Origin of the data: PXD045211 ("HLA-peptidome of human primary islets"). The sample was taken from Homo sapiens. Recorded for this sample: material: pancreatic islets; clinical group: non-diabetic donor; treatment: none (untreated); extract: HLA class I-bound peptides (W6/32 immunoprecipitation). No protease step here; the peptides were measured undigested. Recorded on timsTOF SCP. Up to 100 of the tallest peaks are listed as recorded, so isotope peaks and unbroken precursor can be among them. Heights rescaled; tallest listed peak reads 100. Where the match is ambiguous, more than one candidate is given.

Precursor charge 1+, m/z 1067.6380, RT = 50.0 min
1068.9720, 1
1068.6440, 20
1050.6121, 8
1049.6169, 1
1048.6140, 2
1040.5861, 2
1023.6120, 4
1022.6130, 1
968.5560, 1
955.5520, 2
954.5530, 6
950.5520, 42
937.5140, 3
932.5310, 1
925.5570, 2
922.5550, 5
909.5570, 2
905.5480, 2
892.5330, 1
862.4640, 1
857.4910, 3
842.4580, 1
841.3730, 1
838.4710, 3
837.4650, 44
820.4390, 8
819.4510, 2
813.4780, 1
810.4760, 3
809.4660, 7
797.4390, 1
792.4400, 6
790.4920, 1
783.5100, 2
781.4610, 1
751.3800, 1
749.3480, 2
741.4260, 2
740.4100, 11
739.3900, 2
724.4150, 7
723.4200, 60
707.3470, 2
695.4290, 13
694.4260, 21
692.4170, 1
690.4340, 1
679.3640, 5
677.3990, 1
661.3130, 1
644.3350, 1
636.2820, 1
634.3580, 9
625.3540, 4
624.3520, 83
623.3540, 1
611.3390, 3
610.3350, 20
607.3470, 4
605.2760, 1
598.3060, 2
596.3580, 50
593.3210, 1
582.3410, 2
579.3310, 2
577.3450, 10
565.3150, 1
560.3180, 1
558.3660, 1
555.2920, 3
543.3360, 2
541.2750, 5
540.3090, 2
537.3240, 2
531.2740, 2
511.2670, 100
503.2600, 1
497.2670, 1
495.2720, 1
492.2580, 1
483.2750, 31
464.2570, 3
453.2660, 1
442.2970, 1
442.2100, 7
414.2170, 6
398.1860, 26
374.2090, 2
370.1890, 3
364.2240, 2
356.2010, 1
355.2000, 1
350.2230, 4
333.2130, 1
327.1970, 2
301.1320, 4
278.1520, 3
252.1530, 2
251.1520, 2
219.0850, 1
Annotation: 694.43 is y6, 857.49 is y7 +Y, 954.55 is y8 +P, 374.21 is b3 +IPY, 511.27 is b4 +H, 624.35 is b5 +I, 723.42 is b6 +V, 837.47 is b7 +N, 950.55 is b8 +I, 677.40 is y6-NH3, 937.51 is y8-NH3, 819.45 is b7-H2O, 820.44 is b7-NH3, 932.53 is b8-H2O, 483.28 is a4, 596.36 is a5, 695.43 is a6, 809.47 is a7, 922.56 is a8, 1050.61 is parent-NH3, 251.15 is int(HI), 301.13 is int(YH), 350.22 is int(HIV), 398.19 is int(PYH), 414.22 is int(YHI), 464.26 is int(HIVN), 610.34 is int(PYHIV), 611.34 is int(PYHIV) 13C, 625.35 is b5 13C, 724.42 is b6 13C, 810.48 is a7 13C, 838.47 is b7 13C, 955.55 is y8 13C
Top candidate: IPYHIVNIV
Estimated probability: 99%
Modified residues: none
Chemical formula: C52H82N12O12
Explained intensity: 77%
Bonds covered: 8 of 8
Protein's organism: Homo sapiens